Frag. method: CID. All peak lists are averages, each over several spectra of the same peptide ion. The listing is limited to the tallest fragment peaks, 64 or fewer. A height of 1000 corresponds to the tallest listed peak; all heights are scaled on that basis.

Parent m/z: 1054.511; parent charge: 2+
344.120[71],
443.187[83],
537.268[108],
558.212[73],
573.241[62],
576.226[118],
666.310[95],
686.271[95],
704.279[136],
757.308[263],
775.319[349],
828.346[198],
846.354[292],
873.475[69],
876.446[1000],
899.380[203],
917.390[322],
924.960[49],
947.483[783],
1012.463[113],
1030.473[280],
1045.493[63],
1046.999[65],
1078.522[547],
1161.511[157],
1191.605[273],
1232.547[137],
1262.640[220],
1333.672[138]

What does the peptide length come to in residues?
Residues: 19.

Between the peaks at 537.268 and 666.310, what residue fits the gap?
With a residue mass of 129.043, glutamate (E) matches the gap of 129.042.

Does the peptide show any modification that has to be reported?
No modification to report.

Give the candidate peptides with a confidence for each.
EMTVDQAAALMAPLEQAYR
How sure: secure

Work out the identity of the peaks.
| m/z | ion |
|---|---|
| 537.268 | y4 |
| 666.310 | y5 |
| 876.446 | y7 |
| 947.483 | y8 |
| 1078.522 | y9 |
| 1191.605 | y10 |
| 1262.640 | y11 |
| 1333.672 | y12 |
| 576.226 | b5 |
| 704.279 | b6 |
| 775.319 | b7 |
| 846.354 | b8 |
| 917.390 | b9 |
| 1030.473 | b10 |
| 1161.511 | b11 |
| 1232.547 | b12 |
| 344.120 | b3-H2O |
| 443.187 | b4-H2O |
| 558.212 | b5-H2O |
| 686.271 | b6-H2O |
| 757.308 | b7-H2O |
| 828.346 | b8-H2O |
| 899.380 | b9-H2O |
| 1012.463 | b10-H2O |
| 1045.493 | p-H2O²⁺ |